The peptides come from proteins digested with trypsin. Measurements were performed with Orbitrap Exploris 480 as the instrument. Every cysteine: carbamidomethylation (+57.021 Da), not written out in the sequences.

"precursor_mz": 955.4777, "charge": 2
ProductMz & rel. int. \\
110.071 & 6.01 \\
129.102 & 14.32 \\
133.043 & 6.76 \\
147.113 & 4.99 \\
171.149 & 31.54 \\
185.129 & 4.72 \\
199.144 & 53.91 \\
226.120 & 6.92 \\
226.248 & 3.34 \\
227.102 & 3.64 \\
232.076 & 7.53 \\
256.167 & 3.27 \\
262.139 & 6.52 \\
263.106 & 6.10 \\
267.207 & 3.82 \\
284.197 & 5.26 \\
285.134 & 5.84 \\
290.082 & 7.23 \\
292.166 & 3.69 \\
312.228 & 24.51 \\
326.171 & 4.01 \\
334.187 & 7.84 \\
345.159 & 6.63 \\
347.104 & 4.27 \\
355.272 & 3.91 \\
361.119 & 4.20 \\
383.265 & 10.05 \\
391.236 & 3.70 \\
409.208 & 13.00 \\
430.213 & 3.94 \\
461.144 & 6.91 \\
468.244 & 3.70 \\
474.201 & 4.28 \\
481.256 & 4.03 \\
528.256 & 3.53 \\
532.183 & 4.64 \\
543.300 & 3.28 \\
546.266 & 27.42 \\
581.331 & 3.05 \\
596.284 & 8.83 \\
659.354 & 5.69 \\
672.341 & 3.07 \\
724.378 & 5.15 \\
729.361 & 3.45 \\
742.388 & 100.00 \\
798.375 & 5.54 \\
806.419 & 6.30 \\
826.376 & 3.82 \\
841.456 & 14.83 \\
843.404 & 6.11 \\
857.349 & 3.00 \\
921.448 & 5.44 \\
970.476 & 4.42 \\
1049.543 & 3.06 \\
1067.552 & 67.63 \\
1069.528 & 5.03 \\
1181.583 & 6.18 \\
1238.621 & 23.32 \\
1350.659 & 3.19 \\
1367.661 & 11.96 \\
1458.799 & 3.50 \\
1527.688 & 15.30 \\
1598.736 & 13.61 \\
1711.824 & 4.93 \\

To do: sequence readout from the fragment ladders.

Precursor m/z 955.4777, charge 2+, neutral mass 1908.941 Da.

y ladder (C-terminus first), start = water + proton (19.018):
y1 147.113: +128.095 = K
y2 262.139: +115.026 = D
y3 409.208: +147.069 = F
y4 546.266: +137.058 = H
y6 742.388: +196.122 = maybe P + V; order not shown
y7 841.456: +99.068 = V
y9 1067.552: +226.096 = maybe E + P; order not shown
y11 1238.621: +171.069 = maybe G + N; order not shown
y12 1367.661: +129.040 = E
y13 1527.688: +160.027 = C(+57.02)
y14 1598.736: +71.048 = A
y15 1711.824: +113.088 = L/I
MH+ exceeds the last y ion by 198.12, corresponding to tentatively V + V

Reading from the N-terminal end, the b series starts at a proton (1.007):
b2 199.144: +198.137 = tentatively V + V
b3 312.228: +113.084 = L/I
b4 383.265: +71.037 = A
b5 543.300: +160.035 = C(+57.02)
b6 672.341: +129.041 = E
b7 729.361: +57.020 = G
b8 843.404: +114.043 = N

Partial sequence: (198.137 Da)LACEGN(226.096 Da)V(196.122 Da)HFDK. L is written for L/I.

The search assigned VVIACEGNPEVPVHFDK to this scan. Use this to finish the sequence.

198.137 Da is VV, whose residues add up to 198.137.
226.096 Da is PE, whose residues add up to 226.095.
196.122 Da is PV, whose residues add up to 196.121.
Whole peptide: calculated 1908.940 Da, measured 1908.941.

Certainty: very strong, 99%
Interpreted peaks:
  110.071 imm(H)
  129.102 y1-H2O
  133.043 imm(C(cam))
  147.113 y1
  171.149 a2
  185.129 internal IA
  199.144 b2
  227.102 internal PE
  232.076 internal AC
  262.139 y2
  284.197 internal VIA
  285.134 internal HF
  290.082 internal CE
  312.228 b3
  326.171 internal PEV
  334.187 internal PVH
  345.159 internal IAC
  347.104 internal CEG
  355.272 a4
  361.119 internal ACE
  383.265 b4
  409.208 y3
  461.144 internal CEGN
  474.201 internal IACE
  481.256 internal PVHF
  528.256 y4-H2O
  543.300 b5
  546.266 y4
  596.284 internal PVHFD
  659.354 internal PEVPVH
  672.341 b6
  724.378 y6-H2O
  729.361 b7
  742.388 y6
  826.376 b8-NH3
  841.456 y7
  843.404 b8
  1049.543 y9-H2O
  1067.552 y9
  1238.621 y11
  1367.661 y12
  1527.688 y13
  1598.736 y14
  1711.824 y15